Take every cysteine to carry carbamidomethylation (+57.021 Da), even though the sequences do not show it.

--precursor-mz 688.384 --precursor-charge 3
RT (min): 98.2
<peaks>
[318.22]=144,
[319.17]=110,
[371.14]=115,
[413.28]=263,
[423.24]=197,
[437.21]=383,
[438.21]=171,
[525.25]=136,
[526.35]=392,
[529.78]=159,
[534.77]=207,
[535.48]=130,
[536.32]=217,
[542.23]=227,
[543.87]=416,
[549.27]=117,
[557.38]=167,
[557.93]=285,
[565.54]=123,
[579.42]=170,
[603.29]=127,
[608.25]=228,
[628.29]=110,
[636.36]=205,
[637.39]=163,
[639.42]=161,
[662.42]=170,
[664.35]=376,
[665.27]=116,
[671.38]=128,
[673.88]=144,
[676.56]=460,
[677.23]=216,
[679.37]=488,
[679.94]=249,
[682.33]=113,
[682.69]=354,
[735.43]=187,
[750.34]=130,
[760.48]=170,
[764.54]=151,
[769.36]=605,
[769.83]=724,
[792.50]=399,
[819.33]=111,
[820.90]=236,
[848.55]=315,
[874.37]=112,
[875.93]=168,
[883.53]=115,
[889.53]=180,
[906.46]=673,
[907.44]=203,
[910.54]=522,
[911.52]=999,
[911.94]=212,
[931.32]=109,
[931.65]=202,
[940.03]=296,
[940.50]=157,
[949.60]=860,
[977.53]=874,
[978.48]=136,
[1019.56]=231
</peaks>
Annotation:
  423.24 y3
  525.25 b4
  536.32 y4
  543.87 b9++
  557.93 y9++
  579.42 b10++
  608.25 y10++
  636.36 b11++
  664.35 y5
  665.27 y5 isotope
  682.69 precursor-H2O+++
  735.43 b6
  764.54 b13++
  769.83 y13++
  792.50 y6
  820.90 b14++
  848.55 b7
  906.46 y7
  907.44 y7 isotope
  949.60 b8
  977.53 y8
  978.48 y8 isotope
Top hit: [Formyl]-NLIRPILTHANQQIFTR
How sure: 70%
Precursor neutral mass: 2062.130 Da

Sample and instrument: Biological source: Prymnesium parvum. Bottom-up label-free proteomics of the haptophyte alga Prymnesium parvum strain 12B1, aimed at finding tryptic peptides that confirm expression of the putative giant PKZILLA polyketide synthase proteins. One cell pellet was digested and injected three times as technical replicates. Sample conditions: strain: 12B1; material: lyophilized cell pellet; extract: tryptic peptides (urea/SDS lysate). The enzyme used for digestion was trypsin. Data were collected with CID fragmentation on Orbitrap Fusion. Fragment m/z values are accurate only to about 0.5.